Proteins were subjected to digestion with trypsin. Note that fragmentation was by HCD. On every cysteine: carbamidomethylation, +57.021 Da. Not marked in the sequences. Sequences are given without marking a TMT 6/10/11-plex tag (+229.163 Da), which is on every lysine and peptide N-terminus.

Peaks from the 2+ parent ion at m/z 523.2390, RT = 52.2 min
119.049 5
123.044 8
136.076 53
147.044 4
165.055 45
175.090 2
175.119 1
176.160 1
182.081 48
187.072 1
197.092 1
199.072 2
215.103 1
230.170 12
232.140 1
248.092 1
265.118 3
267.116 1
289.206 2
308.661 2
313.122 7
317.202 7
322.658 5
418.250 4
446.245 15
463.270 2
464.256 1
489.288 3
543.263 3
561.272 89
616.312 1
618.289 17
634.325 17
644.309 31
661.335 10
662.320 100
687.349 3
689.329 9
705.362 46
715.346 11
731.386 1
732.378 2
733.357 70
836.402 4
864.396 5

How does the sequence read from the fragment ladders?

The neutral mass calculated from the precursor m/z 523.2390 and charge 2+ is 1044.463 Da.

b ladder, starting at 1.007 for a proton, read from the N-terminus:
b1 317.202: +316.195 = S with the terminal +229.16
b2 446.245: +129.043 = E
b3 561.272: +115.027 = D
b4 662.320: +101.048 = T
b5 733.357: +71.037 = A
b6 864.396: +131.039 = M
From the last b ion to the whole peptide (MH+, less water): 163.06 = Y

The assignment is SEDTAMY, and calculation gives its mass as 1044.464 Da.

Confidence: very high
Fragment matches:
- 662.320: b4
- 561.272: b3
- 733.357: b5
- 136.076: Imm-Y
- 182.081: y1
- 705.362: a5
- 644.309: b4-H2O
- 634.325: a4
- 446.245: b2
- 230.170: whole tag
- 715.346: b5-H2O
- 313.122: y2
- 317.202: b1
- 864.396: b6
- 418.250: a2
- 836.402: a6
- 543.263: b3-H2O
- 289.206: a1